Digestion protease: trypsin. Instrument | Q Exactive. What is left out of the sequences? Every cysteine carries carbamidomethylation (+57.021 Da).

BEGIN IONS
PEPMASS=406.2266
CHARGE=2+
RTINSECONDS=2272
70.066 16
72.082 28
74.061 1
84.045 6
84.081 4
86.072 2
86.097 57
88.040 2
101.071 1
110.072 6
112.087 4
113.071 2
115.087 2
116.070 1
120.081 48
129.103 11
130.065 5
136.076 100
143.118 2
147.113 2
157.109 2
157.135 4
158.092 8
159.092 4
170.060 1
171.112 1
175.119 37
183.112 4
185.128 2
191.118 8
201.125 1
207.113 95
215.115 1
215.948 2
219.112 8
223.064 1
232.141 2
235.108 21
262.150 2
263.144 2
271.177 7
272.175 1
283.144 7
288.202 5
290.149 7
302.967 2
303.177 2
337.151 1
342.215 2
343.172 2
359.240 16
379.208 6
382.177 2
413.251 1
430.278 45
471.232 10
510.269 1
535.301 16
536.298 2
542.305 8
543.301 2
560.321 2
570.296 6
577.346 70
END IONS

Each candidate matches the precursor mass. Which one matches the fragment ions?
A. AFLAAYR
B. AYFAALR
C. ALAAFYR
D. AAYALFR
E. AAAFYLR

B - AYFAALR. Matched ions (b and y): 2 for A, 7 for B, 2 for C, 1 for D and 2 for E.

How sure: 99%
Fragment annotation:
mz,ion
136.076,Imm-Y
207.113,a2
577.346,y5
86.097,Imm-L/I
120.081,Imm-F
430.278,y4
175.119,y1
235.108,b2
359.240,y3
219.112,internal-FA
191.118,internal-FA-CO
158.092,y1-NH3
290.149,internal-FAA
271.177,y2-NH3
288.202,y2
112.087,Imm-R-NH3
157.135,internal-AL-CO
342.215,y3-NH3
560.321,y5-NH3
185.128,internal-AL
382.177,b3
157.109,y1-H2O
413.251,y4-NH3